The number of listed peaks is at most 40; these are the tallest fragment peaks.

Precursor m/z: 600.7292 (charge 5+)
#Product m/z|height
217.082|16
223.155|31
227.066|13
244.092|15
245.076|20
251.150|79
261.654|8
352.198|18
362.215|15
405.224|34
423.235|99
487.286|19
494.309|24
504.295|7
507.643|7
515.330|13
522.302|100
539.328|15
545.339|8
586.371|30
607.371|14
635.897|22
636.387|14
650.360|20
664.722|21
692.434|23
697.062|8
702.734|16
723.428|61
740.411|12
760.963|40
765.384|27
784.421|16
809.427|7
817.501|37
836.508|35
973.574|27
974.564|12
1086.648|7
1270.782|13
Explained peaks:
515.330: y4
586.371: y5 +A
723.428: y6 +H
362.215: y6^2
836.508: y7 +L
973.574: y8 +H
487.286: y8^2
1086.648: y9 +I
1270.782: y11 +AI
635.897: y11^2
692.434: y12^2 +L
760.963: y13^2 +H
507.643: y13^3
817.501: y14^2 +L
545.339: y14^3
607.371: y16^3 +SV
664.722: y18^3 +GD
702.734: y19^3 +N
251.150: b2 +HL
352.198: b3 +T
423.235: b4 +A
522.302: b5 +V
261.654: b5^2
650.360: b6 +Q
765.384: b7 +D
405.224: b4-H2O
504.295: b5-H2O
223.155: a2
494.309: a5
217.082: int DE-CO
227.066: int DE-H2O
244.092: int QD
245.076: int DE
Interpretation: HLTAVQDENGDSVLHLAIIHLHAQLVR
Est. probability: 0.99
PTMs: none
Calculated mass: 2998.6101 Da
Bonds covered: 19 of 26
Neutral mass: 2998.610 Da

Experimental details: Taxon: Mus musculus. Recorded for this sample: material: macrophages; treatment: interleukin-4; extract: K-ε-GG ubiquitin remnant peptide enrichment. Proteolysis was carried out with trypsin. Instrument: Q Exactive; fragmentation: HCD.